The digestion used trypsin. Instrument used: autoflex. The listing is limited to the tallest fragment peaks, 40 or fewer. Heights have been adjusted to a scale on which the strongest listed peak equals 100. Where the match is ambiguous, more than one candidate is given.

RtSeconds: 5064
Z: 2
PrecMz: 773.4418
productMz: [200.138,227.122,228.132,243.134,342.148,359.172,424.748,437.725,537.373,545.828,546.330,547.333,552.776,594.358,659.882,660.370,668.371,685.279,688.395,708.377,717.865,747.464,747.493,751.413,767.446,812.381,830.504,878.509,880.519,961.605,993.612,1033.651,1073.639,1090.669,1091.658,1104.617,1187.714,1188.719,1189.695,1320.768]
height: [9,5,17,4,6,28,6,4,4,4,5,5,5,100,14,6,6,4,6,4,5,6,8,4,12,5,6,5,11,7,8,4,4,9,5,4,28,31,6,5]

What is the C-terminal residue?
The residue is histidine (H).

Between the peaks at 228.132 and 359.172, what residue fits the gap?
That is a gap of 131.040, so it matches methionine (M) (residue mass 131.040).

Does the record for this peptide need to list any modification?
No modification to report.

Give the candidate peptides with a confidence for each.
NLMPPLLVVQTLAH
Certainty: firm, 99%
Competing matches: none in contention

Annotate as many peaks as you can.
200.138 a2+; 228.132 b2+; 342.148 b3-NH3+; 359.172 b3+; 545.828 y10++; 546.330 y10++ isotope; 594.358 y11++; 659.882 y12++; 668.371 y6+; 767.446 y7+; 878.509 b8+; 880.519 y8+; 993.612 y9+; 1073.639 y10-NH3+; 1090.669 y10+; 1187.714 y11+; 1188.719 y11+ isotope

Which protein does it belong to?
Vacuolar protein sorting-associated protein 11 homolog (VPS11, Q9H270), residues 749 to 762.

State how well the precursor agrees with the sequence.
Calculation gives m/z 773.4447, hence an error of -3.8 ppm.